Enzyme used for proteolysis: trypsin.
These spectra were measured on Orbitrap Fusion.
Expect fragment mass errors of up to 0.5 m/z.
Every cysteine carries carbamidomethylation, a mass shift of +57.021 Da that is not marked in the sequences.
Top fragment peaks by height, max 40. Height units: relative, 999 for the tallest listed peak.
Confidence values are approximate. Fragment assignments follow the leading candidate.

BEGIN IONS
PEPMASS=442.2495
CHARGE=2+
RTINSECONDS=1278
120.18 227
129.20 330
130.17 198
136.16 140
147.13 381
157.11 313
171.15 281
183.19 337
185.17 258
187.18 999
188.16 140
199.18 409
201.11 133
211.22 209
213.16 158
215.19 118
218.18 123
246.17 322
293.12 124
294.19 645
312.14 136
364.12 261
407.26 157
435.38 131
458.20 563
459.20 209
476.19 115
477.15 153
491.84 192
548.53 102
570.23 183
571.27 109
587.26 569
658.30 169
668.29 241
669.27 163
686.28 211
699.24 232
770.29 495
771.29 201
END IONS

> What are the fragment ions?
y2	294.19
y6	770.29
y1	147.13
y1-H2O	129.20
a2	157.11
b2	185.17
y5	699.24
imm. F	120.18
y6 M+1	771.29
y4	570.23
y3	407.26
b4	477.15
imm. Y	136.16

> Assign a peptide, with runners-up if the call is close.
1. IAEYLFK	almost certain, 98%

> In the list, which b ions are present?
b2 and b4.

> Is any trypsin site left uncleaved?
No.

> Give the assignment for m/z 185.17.
m/z 185.17, ion b2, the first 2 residues (IA), charge 1+.

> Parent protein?
Integrator complex subunit 1 (IntS1, Q9W1C5, Drosophila melanogaster), residues 1504 to 1510; number of other genes with the same peptide: 1.